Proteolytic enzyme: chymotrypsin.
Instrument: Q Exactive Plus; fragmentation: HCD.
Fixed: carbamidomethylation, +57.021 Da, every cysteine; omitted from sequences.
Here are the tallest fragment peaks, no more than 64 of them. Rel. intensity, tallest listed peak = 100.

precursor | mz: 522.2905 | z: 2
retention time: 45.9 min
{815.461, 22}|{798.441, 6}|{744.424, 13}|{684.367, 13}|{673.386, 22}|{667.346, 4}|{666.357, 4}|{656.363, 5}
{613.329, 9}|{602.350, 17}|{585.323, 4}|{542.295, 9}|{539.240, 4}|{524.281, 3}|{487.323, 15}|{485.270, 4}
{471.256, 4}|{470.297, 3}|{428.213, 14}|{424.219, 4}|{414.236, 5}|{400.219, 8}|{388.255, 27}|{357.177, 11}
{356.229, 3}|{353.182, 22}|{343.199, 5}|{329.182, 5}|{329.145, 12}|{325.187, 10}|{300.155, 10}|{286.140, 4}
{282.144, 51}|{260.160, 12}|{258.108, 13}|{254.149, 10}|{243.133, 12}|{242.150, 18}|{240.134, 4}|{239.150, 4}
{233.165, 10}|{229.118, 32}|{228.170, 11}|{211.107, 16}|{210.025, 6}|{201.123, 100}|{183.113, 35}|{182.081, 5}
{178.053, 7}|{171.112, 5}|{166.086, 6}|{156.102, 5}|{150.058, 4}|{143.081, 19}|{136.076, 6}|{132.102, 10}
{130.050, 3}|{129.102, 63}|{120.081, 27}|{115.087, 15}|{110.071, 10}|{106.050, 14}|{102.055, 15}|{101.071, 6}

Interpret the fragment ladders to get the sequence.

With m/z 522.2905 and charge 2+, the precursor has a neutral mass of 1042.566 Da.

Take water plus a proton (19.018) as the start and read the y series from the C-terminus:
y1 132.102: +113.084 = L/I
y2 260.160: +128.058 = Q
y3 388.255: +128.095 = K
y4 487.323: +99.068 = V
y5 602.350: +115.027 = D
y6 673.386: +71.036 = A
y7 744.424: +71.038 = A
y8 815.461: +71.037 = A
Subtract the last y ion from the whole peptide (MH+): 228.11 = tentatively D + L/I, or E + V, or M + P, order unknown

From a start of one proton (1.007), the b ions read from the N-terminal end:
b2 229.118: +228.111 = tentatively D + L/I, or E + V, or M + P, order unknown
b3 300.155: +71.037 = A

These singly charged ions give only part of the sequence: [228.111]AAADVKQL. Mass does not tell L from I, so L stands for either.

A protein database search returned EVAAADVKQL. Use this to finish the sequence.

Gap 228.111 -> EV (228.111)
The peptide's calculated mass is 1042.566 Da.

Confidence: 99%
What each peak is:
101.071	Q immonium
102.055	a1
115.087	internal AA-CO
132.102	y1
143.081	internal AA
171.112	internal VA
201.123	a2
211.107	b2-H2O
228.170	internal VK
229.118	b2
242.150	y2-H2O
243.133	y2-NH3
258.108	internal AAD
260.160	y2
282.144	b3-H2O
286.140	internal ADV
300.155	b3
329.145	internal AAAD
343.199	internal DVK
353.182	b4-H2O
356.229	internal VKQ
357.177	internal AADV
388.255	y3
414.236	internal ADVK
424.219	b5-H2O
470.297	y4-NH3
471.256	internal DVKQ
487.323	y4
539.240	b6-H2O
585.323	y5-NH3
602.350	y5
656.363	y6-NH3
673.386	y6
744.424	y7
798.441	y8-NH3
815.461	y8